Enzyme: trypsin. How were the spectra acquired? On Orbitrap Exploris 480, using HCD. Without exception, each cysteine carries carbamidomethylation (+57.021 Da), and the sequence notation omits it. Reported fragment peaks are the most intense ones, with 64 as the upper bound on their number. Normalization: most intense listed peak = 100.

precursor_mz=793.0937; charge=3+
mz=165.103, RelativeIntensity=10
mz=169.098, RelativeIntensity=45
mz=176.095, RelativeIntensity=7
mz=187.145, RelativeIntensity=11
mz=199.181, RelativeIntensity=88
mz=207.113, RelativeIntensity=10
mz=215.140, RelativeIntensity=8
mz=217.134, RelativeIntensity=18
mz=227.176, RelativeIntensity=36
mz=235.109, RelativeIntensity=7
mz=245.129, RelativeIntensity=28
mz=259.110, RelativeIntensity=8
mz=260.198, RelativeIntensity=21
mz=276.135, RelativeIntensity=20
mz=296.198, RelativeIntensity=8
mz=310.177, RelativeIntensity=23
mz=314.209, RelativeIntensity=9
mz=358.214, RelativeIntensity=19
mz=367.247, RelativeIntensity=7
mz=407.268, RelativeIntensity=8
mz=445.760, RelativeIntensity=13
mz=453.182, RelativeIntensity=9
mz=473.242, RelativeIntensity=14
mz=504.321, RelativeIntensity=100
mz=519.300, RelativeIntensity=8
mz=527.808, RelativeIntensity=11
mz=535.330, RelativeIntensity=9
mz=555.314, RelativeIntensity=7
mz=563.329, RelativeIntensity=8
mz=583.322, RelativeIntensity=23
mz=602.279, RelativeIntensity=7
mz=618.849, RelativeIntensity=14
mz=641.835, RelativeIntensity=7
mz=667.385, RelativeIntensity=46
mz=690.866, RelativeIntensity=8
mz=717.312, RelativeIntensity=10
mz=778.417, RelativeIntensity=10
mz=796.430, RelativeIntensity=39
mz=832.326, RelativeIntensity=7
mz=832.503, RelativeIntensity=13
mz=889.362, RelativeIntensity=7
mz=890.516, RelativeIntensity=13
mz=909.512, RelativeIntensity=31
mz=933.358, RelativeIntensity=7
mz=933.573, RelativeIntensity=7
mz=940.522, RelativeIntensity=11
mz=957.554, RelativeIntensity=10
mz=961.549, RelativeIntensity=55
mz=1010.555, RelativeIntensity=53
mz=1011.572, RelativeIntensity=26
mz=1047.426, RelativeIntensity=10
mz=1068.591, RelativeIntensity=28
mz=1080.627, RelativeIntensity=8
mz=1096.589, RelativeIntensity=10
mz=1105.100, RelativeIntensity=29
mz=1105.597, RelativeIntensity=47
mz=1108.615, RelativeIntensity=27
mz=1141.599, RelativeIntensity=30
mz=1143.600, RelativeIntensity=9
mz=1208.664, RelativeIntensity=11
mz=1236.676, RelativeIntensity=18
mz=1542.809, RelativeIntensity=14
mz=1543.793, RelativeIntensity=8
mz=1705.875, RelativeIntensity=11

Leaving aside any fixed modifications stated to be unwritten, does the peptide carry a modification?
The answer is no.

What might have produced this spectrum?
APPIRPTVEFQMTLEYPFLK 0.99

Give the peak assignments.
504.321 y4 | 961.549 b9 | 1010.555 y8 | 1105.597 y18++ iso1 | 667.385 y5 | 169.098 b2 | 796.430 y6 | 909.512 y7 | 1141.599 y9 | 1105.100 y18++ | 245.129 internal PF | 1108.615 b10 | 260.198 y2 | 276.135 internal FQ | 358.214 b7-H2O++ | 217.134 internal PF-CO | 1236.676 b11 | 618.849 b11++ | 832.503 b8 | 187.145 internal TL-CO | 778.417 y6-H2O | 1096.589 y18-NH3++ | 215.140 internal TL | 407.268 y3 | 1080.627 a10 | 367.247 internal PIR

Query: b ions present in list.
b2, b8, b9, b10 and b11.

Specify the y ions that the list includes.
y2, y3, y4, y5, y6, y7, y8, y9 and y18.